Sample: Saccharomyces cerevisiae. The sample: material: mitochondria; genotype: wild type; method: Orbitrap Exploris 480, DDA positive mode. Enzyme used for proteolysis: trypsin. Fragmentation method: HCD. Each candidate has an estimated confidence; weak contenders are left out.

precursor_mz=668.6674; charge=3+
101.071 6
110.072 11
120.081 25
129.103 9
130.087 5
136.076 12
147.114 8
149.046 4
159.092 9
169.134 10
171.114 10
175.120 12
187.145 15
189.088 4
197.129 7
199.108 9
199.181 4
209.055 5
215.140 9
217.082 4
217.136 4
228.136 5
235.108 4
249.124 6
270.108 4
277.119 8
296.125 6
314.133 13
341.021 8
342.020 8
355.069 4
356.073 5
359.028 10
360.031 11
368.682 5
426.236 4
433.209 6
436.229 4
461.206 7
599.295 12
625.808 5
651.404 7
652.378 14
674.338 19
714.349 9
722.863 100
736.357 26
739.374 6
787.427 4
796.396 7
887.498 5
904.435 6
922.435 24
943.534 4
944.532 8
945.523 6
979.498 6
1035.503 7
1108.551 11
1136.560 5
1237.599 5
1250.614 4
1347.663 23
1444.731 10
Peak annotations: 175.120 [y1 +R]; 436.229 [y3 +NF]; 599.295 [y4 +Y]; 736.357 [y5 +H]; 368.682 [y5^2]; 922.435 [y6 +W]; 1136.560 [y8 +TL]; 1250.614 [y9 +N]; 625.808 [y9^2]; 1347.663 [y10 +P]; 674.338 [y10^2]; 1444.731 [y11 +P]; 722.863 [y11^2]; 796.396 [y12^2 +F]; 904.435 [y14^2 +TD]; 197.129 [b2 +VP]; 714.349 [y11-17^2]; 169.134 [a2]; 171.114 [internal PT-28]; 187.145 [internal TL-28]; 189.088 [internal TD-28]; 199.108 [internal PT]; 215.140 [internal TL]; 217.082 [internal TD]; 296.125 [internal PTD-18]; 314.133 [internal PTD]; 426.236 [internal PNTL]; 461.206 [internal PTDF]; 110.072 [Imm-H]; 120.081 [Imm-F]; 136.076 [Imm-Y]; 159.092 [Imm-W]
Possible peptides: {"VPTDFPPNTLWHYNFR": "firm"}
PTMs: none | Molecular formula: C96H130N24O24 | Calculated mass: 2002.9690 Da | Mass error: +5.7 ppm | Bond coverage: 11 of 15 | Protein: Large ribosomal subunit protein mL40 (MRPL28, P36527) | Protein positions: 131-146 | Species: Saccharomyces cerevisiae